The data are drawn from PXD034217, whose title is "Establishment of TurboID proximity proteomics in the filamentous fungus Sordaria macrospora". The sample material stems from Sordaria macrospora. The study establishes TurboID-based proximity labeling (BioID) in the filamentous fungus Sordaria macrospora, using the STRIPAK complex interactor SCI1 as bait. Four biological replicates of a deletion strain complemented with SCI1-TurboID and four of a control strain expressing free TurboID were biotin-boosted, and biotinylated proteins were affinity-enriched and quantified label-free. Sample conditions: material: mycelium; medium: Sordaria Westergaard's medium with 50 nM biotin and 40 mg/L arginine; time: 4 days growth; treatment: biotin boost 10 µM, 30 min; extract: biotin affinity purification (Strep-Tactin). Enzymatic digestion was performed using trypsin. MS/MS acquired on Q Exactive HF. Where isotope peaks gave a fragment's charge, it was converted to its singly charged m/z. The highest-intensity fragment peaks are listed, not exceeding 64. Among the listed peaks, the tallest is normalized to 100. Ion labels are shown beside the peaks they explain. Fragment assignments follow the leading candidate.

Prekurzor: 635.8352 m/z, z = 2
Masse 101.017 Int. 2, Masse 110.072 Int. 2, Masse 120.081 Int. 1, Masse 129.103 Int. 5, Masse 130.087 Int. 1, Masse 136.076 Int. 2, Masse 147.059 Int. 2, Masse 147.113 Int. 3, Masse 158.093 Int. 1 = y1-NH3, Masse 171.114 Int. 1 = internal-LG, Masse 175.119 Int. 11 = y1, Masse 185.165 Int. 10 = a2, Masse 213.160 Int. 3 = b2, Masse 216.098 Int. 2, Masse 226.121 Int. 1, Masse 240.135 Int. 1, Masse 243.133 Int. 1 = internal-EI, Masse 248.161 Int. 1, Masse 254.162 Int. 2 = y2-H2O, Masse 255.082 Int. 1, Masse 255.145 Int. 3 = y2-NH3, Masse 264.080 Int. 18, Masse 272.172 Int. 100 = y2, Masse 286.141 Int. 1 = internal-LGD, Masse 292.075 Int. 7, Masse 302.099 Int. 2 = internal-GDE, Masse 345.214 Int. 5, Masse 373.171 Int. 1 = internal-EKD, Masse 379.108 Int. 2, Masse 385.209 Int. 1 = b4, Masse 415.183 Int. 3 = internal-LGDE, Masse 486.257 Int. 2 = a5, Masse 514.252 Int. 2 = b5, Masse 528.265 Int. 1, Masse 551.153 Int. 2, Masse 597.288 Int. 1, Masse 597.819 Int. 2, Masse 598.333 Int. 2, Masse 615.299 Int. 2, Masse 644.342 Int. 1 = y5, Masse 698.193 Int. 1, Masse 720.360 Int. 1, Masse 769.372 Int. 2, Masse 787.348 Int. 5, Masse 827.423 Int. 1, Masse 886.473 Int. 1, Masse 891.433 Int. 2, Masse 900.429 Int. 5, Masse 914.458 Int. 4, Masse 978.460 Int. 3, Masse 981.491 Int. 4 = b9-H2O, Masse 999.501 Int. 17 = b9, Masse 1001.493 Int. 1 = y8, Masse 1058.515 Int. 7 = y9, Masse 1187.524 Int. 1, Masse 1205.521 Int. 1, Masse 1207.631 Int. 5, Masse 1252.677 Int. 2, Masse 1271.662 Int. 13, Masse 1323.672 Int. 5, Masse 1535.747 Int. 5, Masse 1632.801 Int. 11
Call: VLGDEIEKDPR (secure, 99%)
PTMs: none
Chemical formula: C54H91N15O20
Share of listed intensity explained: 56%
Backbone bonds with an ion: 7 of 10
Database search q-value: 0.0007
Taxon: Sordaria macrospora
Order taken from the database: V1-L2, E7-D9